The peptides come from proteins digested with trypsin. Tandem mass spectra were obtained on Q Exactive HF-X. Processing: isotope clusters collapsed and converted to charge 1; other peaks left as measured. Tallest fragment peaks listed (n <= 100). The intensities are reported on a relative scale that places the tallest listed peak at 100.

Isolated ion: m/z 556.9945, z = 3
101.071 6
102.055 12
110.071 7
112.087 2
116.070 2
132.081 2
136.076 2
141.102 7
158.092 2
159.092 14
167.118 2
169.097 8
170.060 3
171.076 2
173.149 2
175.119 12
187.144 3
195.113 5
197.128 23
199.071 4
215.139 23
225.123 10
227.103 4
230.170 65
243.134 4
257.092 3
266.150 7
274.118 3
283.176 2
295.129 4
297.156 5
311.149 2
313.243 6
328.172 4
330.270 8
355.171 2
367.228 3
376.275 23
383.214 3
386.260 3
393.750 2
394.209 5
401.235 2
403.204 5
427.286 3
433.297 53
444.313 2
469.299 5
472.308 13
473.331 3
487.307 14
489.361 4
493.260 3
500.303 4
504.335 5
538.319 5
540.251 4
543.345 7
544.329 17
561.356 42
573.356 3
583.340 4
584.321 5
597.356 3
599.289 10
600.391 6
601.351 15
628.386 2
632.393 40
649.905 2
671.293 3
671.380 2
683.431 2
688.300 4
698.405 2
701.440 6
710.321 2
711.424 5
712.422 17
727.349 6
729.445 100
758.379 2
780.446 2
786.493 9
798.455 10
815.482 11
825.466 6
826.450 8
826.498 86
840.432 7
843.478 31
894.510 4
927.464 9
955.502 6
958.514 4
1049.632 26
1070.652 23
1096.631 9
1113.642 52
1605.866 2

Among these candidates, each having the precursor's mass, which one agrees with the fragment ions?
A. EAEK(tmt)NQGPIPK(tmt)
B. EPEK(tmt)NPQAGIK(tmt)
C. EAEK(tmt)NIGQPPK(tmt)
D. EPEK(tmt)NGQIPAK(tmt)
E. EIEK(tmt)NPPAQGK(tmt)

E, peptide EIEK(tmt)NPPAQGK(tmt). The b and y ion matches total 2 for A, 3 for B, 2 for C, 2 for D and 7 for E.

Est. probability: 98%
Peak annotations:
imm Q: 101.071
a1: 102.055
int. PA-CO: 141.102
int. PP-CO: 167.118
int. PA: 169.097
int. PP: 195.113
a2: 215.139
b2-H2O: 225.123
intact tag: 230.170
b2: 243.134
int. PPA: 266.150
int. PAQ: 297.156
y1: 376.275
int. PPAQ: 394.209
y2: 433.297
int. K(tmt)N-CO: 444.313
int. EK(tmt)-H2O: 469.299
int. K(tmt)N: 472.308
int. EK(tmt): 487.307
y3-H2O: 543.345
y3-NH3: 544.329
y3: 561.356
int. EK(tmt)N-H2O: 583.340
int. IEK(tmt): 600.391
int. EK(tmt)N: 601.351
y4: 632.393
int. EK(tmt)NP: 698.405
b4-H2O: 711.424
y5-NH3: 712.422
a5: 815.482
b5-H2O: 825.466
b5-NH3: 826.450
y6: 826.498
b5: 843.478